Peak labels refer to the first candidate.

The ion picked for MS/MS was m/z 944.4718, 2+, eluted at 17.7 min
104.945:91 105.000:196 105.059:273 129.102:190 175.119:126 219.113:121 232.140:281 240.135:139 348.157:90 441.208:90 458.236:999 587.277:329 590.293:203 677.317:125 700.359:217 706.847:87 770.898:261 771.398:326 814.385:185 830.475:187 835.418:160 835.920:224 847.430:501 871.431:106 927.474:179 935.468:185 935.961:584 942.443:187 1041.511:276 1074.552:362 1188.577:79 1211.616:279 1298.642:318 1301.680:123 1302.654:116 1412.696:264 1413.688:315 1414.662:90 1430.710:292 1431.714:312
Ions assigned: {"y1": 175.119, "y2": 232.140, "y4": 458.236, "y5": 587.277, "y6": 700.359, "y7": 847.430, "y9": 1074.552, "y10": 1211.616, "y11": 1298.642, "y12": 1412.696, "y12++": 706.847, "y13++": 770.898, "y14++": 835.418, "b2": 219.113, "b3": 348.157, "b5": 590.293, "b6": 677.317, "b7": 814.385, "b8": 942.443, "b9": 1041.511, "b10": 1188.577, "b12": 1430.710, "y4-NH3": 441.208, "b12-NH3": 1413.688, "prec-H2O++": 935.468, "prec-NH3++": 935.961, "y13++ isotope": 771.398, "y14++ isotope": 835.920, "b12 isotope": 1431.714}
Likeliest peptide: FAEKNSHQVFLEPEGR [confident, 99%]
Modifications: none
Chemical formula: C84H126N24O26
Bond coverage: 13 of 15
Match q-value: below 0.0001
From protein: tRNA uridine 5-carboxymethylaminomethyl modification enzyme MnmG (mnmG, B2UQB0)
Position in protein: 310-325
Species: Akkermansia muciniphila
Stretches of unproven order: F1-A2, P13-E14

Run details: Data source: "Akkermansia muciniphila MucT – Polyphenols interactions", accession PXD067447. Taxonomy: Akkermansia muciniphila ATCC BAA-835. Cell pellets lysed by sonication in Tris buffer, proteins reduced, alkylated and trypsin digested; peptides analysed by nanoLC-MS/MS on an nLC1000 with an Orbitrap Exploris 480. Recorded for this sample: strain: MucT (ATCC BAA-835); material: cells; medium: basal medium; treatment: vehicle control; time: 21 h. For digestion, trypsin was used. How were the spectra acquired? On Orbitrap Exploris 480, using HCD.